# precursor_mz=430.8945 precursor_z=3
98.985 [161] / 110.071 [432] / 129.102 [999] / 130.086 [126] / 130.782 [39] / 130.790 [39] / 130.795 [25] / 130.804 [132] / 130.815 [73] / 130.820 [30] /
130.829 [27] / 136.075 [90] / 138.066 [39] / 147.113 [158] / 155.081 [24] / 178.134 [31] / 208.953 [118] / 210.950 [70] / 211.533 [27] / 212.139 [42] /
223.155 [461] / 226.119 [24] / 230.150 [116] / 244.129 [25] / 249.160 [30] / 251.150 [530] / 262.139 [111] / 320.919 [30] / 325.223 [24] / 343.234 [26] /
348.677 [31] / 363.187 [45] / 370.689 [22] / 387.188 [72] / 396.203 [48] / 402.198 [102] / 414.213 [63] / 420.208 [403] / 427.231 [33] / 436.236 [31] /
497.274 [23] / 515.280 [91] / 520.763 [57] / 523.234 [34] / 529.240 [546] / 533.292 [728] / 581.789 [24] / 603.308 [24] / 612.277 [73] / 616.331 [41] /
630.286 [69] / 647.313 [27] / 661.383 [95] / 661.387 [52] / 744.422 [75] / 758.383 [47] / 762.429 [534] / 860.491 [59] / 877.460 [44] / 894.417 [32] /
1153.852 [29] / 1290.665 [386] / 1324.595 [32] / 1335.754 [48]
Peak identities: y(1) 147.113, y(2) 262.139, y(3) 363.187, y(4) 420.208, y(5) 533.292, y(6) 661.387, y(7) 762.429, y(8) 877.460, y(9)^2 520.763, b(2) 251.150, b(3) 414.213, b(4) 529.240, b(5) 630.286, b(6) 758.383, b(7)^2 436.236, y(1)-H2O 129.102, y(1)-NH3 130.086, y(2)-H2O 244.129, y(4)-H2O 402.198, y(7)-H2O 744.422, b(3)-H2O 396.203, b(5)-H2O 612.277, b(6)-H2O^2 370.689, b(7)-H2O^2 427.231, a(2) 223.155, prec 1290.665, int. TK-H2O 212.139, int. TK 230.150, int. TKL-H2O 325.223, int. TKL 343.234, int. LGTD 387.188, immonium H 110.071, immonium Y 136.075
Ranked matches: {"HIYDTKLGTDK": "firm, 99%"}
Modified residues: none
Error: +0.1 ppm
Bonds covered: 9 of 10
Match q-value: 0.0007
From protein: Calponin-2 (CNN2, Q99439)
Location: 229-239
Protein's organism: Homo sapiens
Precursor neutral mass: 1289.662 Da
Order taken from the database: H1-I2

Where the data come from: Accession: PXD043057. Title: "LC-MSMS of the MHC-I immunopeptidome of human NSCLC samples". Biological source: Homo sapiens. Sample conditions: material: lung tumor tissue; clinical group: non-small cell lung carcinoma; extract: MHC class I immunoprecipitation (W6/32), eluted peptides. Was there a digestion step? No, the peptides were measured without protease treatment. Instrument: orbitrap.